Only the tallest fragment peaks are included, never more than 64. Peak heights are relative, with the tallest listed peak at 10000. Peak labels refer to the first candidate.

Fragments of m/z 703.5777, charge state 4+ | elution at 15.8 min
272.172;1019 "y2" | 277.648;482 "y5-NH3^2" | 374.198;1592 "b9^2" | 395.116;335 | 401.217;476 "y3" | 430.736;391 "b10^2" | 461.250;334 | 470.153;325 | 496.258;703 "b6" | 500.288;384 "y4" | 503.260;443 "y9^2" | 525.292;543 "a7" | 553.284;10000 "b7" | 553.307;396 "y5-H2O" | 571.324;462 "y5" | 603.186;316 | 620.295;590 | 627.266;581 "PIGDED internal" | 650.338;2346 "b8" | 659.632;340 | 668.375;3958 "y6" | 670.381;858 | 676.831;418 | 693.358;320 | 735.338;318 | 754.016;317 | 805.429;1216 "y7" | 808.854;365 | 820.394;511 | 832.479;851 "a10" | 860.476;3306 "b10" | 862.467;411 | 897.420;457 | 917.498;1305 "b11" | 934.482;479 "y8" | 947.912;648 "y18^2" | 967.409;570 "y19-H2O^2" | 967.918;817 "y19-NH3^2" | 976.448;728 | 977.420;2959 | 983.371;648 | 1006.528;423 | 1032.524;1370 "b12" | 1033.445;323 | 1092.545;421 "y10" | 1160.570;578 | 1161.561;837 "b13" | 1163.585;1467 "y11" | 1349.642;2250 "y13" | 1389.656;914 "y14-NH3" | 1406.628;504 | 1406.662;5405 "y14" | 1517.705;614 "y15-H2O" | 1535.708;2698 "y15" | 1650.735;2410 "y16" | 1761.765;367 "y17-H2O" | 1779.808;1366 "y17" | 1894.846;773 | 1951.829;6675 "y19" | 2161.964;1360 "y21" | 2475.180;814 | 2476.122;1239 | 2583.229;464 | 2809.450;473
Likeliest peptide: RPGGAGGPPIGDEDEGGEASAEHPAVEPR
ID confidence: 99%
PTMs: none
Elemental formula: C116H179N37O45
Error: -1.4 ppm
Intensity explained: 79%
Bond coverage: 21 of 28
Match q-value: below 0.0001
Protein: Protein phosphatase 1 regulatory subunit 12C (Ppp1r12c, Q3UMT1)
Taxon: Mus musculus
Precursor neutral mass: 2810.282 Da
Residues whose order the peaks leave open: R1-G6, G17-E18, P28-R29

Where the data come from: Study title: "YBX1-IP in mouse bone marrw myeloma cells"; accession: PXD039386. The biological source of the sample is Mus musculus. The sample: material: bone marrow myeloma cells; treatment: immunoprecipitation with anti-YBX1 antibody; extract: YBX1 immunoprecipitate, in-gel trypsin digest. Proteolytic enzyme: trypsin. For these measurements the instrument was Q Exactive HF and fragmentation was done by CID.